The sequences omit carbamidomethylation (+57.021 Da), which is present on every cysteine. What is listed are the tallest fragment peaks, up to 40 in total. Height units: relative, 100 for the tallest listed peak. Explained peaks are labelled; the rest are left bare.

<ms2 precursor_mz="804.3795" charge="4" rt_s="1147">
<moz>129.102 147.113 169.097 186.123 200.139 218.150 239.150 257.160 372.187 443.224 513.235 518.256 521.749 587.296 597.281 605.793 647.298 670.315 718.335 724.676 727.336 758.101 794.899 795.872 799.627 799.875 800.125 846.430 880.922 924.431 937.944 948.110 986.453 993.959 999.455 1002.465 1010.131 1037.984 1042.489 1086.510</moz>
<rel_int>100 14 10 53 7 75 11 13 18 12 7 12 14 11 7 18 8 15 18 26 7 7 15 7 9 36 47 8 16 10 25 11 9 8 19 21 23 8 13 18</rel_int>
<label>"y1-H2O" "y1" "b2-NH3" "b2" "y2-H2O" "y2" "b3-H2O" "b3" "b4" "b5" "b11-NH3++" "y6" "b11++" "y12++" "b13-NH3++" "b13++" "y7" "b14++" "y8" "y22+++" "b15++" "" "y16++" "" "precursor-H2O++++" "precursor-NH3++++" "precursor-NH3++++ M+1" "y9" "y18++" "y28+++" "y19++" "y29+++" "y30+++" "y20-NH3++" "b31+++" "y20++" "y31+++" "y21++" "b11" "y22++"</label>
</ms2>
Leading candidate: GKADAGKEGNNPAENGDAKTDQAQKAEGAGDAK picked at isotope +1
Confidence: 0.90
Other candidates: n/a
PTMs: none | Molecular formula: C128H209N43O54 | Bond coverage: 17 of 32 | Source protein: Non-histone chromosomal protein HMG-17 (HMGN2, P05204) | Residues: 58-90 | Residues the ladder does not order: G1-K2, G6-N11, G16-D17, A18-D21, Q22-Q24, G28-D31

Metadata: The biological source of the sample is Homo sapiens. Sample conditions: method: strong cation exchange fractionation; extract: strong cation exchange peptide fraction; fraction: SCX fraction 4. Peptides were generated by digestion with trypsin. Fragmentation mode: HCD.